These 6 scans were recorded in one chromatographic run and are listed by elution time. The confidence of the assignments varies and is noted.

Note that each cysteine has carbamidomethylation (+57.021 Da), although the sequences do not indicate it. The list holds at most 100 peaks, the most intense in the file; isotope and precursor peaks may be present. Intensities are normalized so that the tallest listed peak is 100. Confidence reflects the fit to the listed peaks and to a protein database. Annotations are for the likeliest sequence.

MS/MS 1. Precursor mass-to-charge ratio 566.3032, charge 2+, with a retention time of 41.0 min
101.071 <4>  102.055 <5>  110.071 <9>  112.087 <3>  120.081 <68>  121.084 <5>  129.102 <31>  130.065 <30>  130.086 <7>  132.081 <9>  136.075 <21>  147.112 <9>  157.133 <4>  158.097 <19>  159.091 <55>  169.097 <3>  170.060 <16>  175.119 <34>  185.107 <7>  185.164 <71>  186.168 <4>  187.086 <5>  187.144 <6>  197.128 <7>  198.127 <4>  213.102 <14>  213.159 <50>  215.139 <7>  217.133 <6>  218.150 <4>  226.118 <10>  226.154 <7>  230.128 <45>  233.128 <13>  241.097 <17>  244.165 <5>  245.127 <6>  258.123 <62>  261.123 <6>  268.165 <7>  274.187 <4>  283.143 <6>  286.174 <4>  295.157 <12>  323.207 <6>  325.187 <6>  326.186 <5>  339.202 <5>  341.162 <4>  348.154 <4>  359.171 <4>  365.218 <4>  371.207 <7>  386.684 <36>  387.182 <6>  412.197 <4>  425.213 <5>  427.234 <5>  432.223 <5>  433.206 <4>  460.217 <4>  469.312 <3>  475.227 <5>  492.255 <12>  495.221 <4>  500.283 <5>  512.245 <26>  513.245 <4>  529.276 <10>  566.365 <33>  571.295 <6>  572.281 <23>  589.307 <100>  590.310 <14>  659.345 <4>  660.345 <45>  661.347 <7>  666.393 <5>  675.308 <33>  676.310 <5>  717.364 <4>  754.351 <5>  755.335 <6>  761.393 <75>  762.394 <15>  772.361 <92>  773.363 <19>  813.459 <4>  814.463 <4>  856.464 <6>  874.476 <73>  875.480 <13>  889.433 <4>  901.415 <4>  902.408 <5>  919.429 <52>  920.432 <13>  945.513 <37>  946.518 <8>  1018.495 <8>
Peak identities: 175.119 y1, 492.255 y4, 589.307 y5, 295.157 y5^2, 660.345 y6, 761.393 y7, 874.476 y8, 945.513 y9, 258.123 b2, 371.207 b3, 475.227 y4-NH3, 572.281 y5-NH3, 856.464 y8-H2O, 230.128 a2, 169.097 int(AP), 187.144 int(LT-CO), 197.128 int(LT-H2O), 215.139 int(LT), 268.165 int(ALT-H2O), 286.174 int(ALT), 112.087 imm(R-NH3), 136.075 imm(Y), 159.091 imm(W), 590.310 y5 13C, 661.347 y6 13C, 762.394 y7 13C, 875.480 y8 13C, 946.518 y9 13C
Assignment: WALTAPPGYR
P(correct): 0.99
Modifications: none; Chemical formula: C54H78N14O13; Mass error: +4.0 ppm; Explained intensity: 43%; Cleavages seen: 7 of 9; Precursor neutral mass: 1130.592 Da
Probable co-eluting peptide: IVFPYSYSR/2 at m/z 566.30, with 213.159 b2, 425.213 y3, 512.245 y4, 675.308 y5, 772.361 y6, 919.429 y7, 1018.495 y8

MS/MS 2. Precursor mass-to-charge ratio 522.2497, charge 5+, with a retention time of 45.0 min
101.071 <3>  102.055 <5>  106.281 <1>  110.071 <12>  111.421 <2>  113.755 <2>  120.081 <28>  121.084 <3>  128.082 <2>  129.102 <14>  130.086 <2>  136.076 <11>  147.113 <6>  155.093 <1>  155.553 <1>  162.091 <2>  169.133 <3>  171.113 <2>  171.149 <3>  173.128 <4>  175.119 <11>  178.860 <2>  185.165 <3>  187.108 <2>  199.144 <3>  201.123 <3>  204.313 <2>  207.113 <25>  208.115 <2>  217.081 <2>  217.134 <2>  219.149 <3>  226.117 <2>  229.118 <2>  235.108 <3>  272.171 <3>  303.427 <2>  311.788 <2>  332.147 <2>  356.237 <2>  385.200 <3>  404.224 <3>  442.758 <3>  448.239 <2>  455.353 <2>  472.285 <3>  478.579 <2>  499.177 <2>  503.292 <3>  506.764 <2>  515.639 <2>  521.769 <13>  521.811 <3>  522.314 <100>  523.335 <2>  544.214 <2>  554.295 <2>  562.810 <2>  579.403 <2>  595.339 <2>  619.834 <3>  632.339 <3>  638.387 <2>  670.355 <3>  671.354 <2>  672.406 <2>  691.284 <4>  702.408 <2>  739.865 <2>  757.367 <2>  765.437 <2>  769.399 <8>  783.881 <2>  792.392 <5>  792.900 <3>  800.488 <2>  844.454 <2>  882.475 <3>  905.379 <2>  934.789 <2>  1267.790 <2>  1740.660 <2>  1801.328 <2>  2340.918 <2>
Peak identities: 175.119 y1, 404.224 y3, 503.292 y4, 632.339 y5, 769.399 y6, 385.200 y6^2, 882.475 y7, 562.810 y9^2, 619.834 y10^2, 670.355 y11^2, 792.392 y13^2, 235.108 b2, 554.295 y9-NH3^2, 783.881 y13-NH3^2, 207.113 a2, 173.128 int(VT-CO), 201.123 int(VT), 229.118 int(EV), 544.214 int(DYHQ), 101.071 imm(Q), 102.055 imm(E), 110.071 imm(H), 120.081 imm(F), 136.076 imm(Y), 121.084 imm(F) 13C, 208.115 a2 13C, 792.900 y13^2 13C
Assignment: SFDYHQFVDETNNKIHEVTQR
P(correct): 0.99
Modifications: none; Chemical formula: C114H167N33O38; Mass error: -1.1 ppm; Explained intensity: 39%; Cleavages seen: 11 of 20; Precursor neutral mass: 2606.212 Da

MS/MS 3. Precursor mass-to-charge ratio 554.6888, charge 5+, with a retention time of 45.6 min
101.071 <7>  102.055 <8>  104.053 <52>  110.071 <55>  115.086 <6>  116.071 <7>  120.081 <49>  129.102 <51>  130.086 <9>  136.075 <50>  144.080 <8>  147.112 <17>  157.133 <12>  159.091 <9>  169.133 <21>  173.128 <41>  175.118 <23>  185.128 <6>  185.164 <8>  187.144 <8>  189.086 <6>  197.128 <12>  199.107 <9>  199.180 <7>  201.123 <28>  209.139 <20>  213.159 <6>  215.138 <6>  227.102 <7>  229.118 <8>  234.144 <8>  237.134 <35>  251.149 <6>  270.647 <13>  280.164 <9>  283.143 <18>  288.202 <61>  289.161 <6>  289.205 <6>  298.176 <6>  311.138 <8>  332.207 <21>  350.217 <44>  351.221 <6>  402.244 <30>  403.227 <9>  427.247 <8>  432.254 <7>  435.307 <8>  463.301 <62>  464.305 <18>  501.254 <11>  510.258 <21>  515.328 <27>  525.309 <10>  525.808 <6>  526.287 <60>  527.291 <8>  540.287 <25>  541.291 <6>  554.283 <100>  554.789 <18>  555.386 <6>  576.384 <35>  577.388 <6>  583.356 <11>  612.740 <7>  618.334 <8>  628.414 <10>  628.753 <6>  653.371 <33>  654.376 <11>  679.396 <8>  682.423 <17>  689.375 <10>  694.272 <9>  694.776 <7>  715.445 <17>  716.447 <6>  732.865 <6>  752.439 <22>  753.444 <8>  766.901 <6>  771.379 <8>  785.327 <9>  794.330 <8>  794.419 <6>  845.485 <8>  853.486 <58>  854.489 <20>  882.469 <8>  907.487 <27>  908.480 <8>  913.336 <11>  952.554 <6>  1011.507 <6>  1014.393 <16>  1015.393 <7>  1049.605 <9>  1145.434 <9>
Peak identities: 175.118 y1, 288.202 y2, 403.227 y3, 540.287 y4, 270.647 y4^2, 653.371 y5, 752.439 y6, 853.486 y7, 427.247 y7^2, 952.554 y8, 1049.605 y9, 525.309 y9^2, 237.134 b2, 350.217 b3, 463.301 b4, 576.384 b5, 332.207 b3-H2O, 209.139 a2, 435.307 a4, 280.164 int(PVT-H2O), 298.176 int(PVT), 104.053 imm(M), 110.071 imm(H), 289.205 y2 13C, 351.221 b3 13C, 464.305 b4 13C, 525.808 y9^2 13C, 541.291 y4 13C, 577.388 b5 13C, 654.376 y5 13C, 753.444 y6 13C, 854.489 y7 13C
Assignment: HVIIIMTDGLHNM[+15.9949]GGDPVTVIHDIR
P(correct): 0.60
Runners-up: HVIIIM[+15.9949]TDGLHNMGGDPVTVIHDIR 0.35
The doubt is over which residue is modified.
Precursor neutral mass: 2768.408 Da

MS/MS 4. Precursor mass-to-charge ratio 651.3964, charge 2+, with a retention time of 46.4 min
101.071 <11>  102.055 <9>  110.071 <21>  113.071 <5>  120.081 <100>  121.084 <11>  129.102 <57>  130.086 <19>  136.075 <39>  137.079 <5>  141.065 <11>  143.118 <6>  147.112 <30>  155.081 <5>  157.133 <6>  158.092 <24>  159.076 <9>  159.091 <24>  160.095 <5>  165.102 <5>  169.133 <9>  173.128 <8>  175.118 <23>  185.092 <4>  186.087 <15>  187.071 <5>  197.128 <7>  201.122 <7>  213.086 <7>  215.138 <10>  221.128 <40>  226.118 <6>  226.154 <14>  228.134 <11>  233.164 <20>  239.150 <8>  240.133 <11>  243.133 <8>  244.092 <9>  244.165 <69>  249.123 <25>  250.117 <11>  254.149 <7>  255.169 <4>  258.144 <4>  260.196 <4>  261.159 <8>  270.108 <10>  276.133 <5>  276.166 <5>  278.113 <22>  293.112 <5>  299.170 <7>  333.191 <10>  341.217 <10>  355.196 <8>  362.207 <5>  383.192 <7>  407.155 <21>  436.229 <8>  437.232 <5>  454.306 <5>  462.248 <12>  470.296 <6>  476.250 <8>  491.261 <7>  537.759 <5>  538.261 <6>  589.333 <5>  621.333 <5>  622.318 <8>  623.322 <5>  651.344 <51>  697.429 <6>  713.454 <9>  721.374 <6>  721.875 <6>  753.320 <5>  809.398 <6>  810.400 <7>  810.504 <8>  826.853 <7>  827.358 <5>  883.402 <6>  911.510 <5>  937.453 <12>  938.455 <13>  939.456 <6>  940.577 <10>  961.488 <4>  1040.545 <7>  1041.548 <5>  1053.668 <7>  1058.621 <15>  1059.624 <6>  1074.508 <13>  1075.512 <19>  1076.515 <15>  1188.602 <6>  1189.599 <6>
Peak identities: 147.112 y1, 244.165 y2, 713.454 y6, 940.577 y8, 1053.668 y9, 249.123 b2, 362.207 b3, 476.250 b4, 589.333 b5, 1058.621 b9, 129.102 y1-H2O, 130.086 y1-NH3, 226.154 y2-H2O, 221.128 a2, 341.217 int(LNI), 470.296 int(LIKD), 120.081 imm(F), 121.084 imm(F) 13C, 1059.624 b9 13C
Assignment: TFLNILIKDPK
P(correct): 0.99
Modifications: none; Chemical formula: C62H104N14O16; Mass error: +2.1 ppm; Explained intensity: 36%; Cleavages seen: 6 of 10; Precursor neutral mass: 1300.778 Da
Probable co-eluting peptide: QKPDGIFQEDGPVIHQEMIGGFR/4 at m/z 650.32, with 175.118 y1, 436.229 y4, 809.398 y7, 937.453 y8, 1074.508 y9

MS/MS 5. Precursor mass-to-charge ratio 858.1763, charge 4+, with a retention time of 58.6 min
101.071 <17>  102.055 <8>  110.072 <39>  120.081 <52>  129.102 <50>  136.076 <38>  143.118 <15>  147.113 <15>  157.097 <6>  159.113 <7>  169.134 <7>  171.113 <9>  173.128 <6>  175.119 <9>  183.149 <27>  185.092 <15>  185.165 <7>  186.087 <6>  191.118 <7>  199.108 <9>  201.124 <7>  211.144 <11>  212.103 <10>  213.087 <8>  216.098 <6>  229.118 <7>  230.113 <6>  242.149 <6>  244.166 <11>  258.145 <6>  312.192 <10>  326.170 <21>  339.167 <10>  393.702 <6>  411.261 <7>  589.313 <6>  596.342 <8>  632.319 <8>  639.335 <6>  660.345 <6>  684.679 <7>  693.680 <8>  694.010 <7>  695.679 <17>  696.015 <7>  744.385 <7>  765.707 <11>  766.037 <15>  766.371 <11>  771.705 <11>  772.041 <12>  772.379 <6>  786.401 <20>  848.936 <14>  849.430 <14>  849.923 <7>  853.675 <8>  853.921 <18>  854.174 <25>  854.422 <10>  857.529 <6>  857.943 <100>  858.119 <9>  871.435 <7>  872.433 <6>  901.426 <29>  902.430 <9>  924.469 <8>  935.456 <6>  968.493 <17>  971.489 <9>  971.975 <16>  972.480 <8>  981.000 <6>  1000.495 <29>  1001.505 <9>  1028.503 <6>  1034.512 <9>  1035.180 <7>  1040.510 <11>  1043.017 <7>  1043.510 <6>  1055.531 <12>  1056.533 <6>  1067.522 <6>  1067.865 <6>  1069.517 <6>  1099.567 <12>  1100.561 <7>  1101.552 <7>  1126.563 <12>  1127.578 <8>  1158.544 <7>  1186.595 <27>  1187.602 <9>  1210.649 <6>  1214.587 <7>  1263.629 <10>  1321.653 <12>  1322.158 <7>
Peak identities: 175.119 y1, 639.335 y5, 786.401 y6, 393.702 y6^2, 901.426 y7, 1000.495 y8, 1099.567 y9, 1186.595 y10, 1043.017 y17^2, 695.679 y17^3, 1214.587 y20^2, 1321.653 y22^2, 1034.512 y26^3, 1067.522 y27^3, 230.113 b2, 212.103 b2-H2O, 213.087 b2-NH3, 871.435 b8-H2O, 971.489 b17-H2O^2, 971.975 b17-NH3^2, 1040.510 b18-NH3^2, 101.071 a1, 853.675 precursor-H2O^4, 853.921 precursor-NH3^4, 102.055 imm(E), 110.072 imm(H), 120.081 imm(F), 696.015 y17^3 13C, 854.174 precursor-NH3^4 13C, 854.422 precursor-NH3^4 13C2, 872.433 b8-H2O 13C, 902.430 y7 13C, 972.480 b17-NH3^2 13C, 1001.505 y8 13C, 1043.510 y17^2 13C, 1067.865 y27^3 13C, 1100.561 y9 13C, 1187.602 y10 13C, 1322.158 y22^2 13C
Assignment: QTVEAMKTILDDLRTEDHFSVVDFNHNVR
P(correct): 0.99
Modifications: none; Chemical formula: C148H233N43O49S; Mass error: -0.6 ppm; Explained intensity: 42%; Cleavages seen: 12 of 28; Precursor neutral mass: 3428.676 Da

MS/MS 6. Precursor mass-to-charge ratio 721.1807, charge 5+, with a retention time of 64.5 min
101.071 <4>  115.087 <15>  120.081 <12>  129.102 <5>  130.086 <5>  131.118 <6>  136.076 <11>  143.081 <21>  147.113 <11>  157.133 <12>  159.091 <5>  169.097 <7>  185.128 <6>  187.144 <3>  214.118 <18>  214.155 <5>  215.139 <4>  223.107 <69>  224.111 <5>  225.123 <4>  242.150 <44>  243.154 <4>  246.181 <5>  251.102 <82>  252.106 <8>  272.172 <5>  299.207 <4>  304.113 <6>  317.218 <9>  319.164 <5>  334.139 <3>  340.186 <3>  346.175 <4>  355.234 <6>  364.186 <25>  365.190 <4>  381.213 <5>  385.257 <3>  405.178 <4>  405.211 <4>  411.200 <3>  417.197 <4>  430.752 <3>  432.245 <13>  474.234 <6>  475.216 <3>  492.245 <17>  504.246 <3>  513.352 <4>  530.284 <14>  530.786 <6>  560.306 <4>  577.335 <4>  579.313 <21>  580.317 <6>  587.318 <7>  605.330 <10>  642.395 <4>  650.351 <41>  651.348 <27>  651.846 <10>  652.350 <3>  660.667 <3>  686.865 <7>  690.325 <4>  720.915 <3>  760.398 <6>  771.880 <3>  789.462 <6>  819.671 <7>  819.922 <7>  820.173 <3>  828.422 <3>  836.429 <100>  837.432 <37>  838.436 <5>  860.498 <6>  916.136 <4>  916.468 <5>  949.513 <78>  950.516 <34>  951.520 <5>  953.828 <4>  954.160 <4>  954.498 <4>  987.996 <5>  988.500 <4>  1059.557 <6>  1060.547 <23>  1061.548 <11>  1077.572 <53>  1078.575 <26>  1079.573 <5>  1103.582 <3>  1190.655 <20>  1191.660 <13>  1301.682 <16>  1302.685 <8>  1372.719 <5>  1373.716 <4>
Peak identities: 272.172 y2, 385.257 y3, 513.352 y4, 642.395 y5, 789.462 y6, 860.498 y7, 430.752 y7^2, 1103.582 y9, 1301.682 y11, 1372.719 y12, 686.865 y12^2, 760.398 y13^2, 916.136 y24^3, 953.828 y25^3, 143.081 b2, 214.118 b3, 115.087 a2, 120.081 imm(F), 916.468 y24^3 13C, 954.160 y25^3 13C, 954.498 y25^3 13C2, 1302.685 y11 13C, 1373.716 y12 13C
Assignment: AAAITSDILETLGRDGHFTLFAPTNEAFEKLPR
P(correct): 0.90
Modifications: none; Chemical formula: C162H253N43O50; Mass error: +2.6 ppm; Explained intensity: 14%; Cleavages seen: 14 of 32; Precursor neutral mass: 3600.867 Da
Probable co-eluting peptide: SYIQLWAFDAVK/2 at m/z 720.88, with 147.113 y1, 246.181 y2, 251.102 b2, 317.218 y3, 364.186 b3, 432.245 y4, 492.245 b4, 579.313 y5, 605.330 b5, 650.351 y6, 836.429 y7, 949.513 y8, 1077.572 y9, 1190.655 y10

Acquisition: The proteins underwent trypsin digestion. Instrument of acquisition: Q Exactive HF-X.